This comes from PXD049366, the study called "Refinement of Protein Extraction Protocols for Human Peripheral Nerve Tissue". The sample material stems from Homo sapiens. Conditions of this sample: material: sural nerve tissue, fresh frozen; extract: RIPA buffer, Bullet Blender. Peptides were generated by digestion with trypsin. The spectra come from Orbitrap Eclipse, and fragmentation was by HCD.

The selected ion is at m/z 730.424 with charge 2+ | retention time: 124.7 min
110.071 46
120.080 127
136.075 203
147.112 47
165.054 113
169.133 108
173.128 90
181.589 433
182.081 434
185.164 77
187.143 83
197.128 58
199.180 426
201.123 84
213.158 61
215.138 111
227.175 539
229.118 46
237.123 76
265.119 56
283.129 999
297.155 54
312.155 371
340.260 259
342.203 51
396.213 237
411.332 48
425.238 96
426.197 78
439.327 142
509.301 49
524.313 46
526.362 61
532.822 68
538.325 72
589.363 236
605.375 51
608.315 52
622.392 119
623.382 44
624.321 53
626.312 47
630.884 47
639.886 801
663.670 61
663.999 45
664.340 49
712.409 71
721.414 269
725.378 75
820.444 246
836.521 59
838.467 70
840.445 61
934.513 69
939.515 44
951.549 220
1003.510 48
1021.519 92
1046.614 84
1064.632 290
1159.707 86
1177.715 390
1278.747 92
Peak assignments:
- 136.075: immonium Y
- 169.133: internal PV-CO
- 182.081: y1
- 185.164: internal IV-CO
- 187.143: internal LT-CO
- 197.128: internal PV
- 199.180: a2
- 201.123: internal DI-CO
- 213.158: internal IV
- 215.138: internal LT
- 227.175: b2
- 229.118: internal DI
- 265.119: y2-H2O
- 283.129: y2
- 312.155: internal PVD
- 340.260: b3
- 342.203: internal DIL
- 396.213: y3
- 411.332: a4
- 425.238: internal PVDI
- 426.197: internal NPVD
- 439.327: b4
- 509.301: y4
- 526.362: b5
- 538.325: internal PVDIL
- 622.392: b6-H2O
- 624.321: y5
- 721.414: prec-H2O^2+
- 820.444: y7
- 836.521: b8
- 951.549: b9
- 1003.510: y9-H2O
- 1021.519: y9
- 1046.614: b10-H2O
- 1064.632: b10
- 1159.707: b11-H2O
- 1177.715: b11
Peptide: LLIVSNPVDILTY
Confidence: strong
Modifications: none
Molecular formula: C69H114N14O20
Monoisotopic mass: 1458.8334 Da
Neutral mass: 1458.833 Da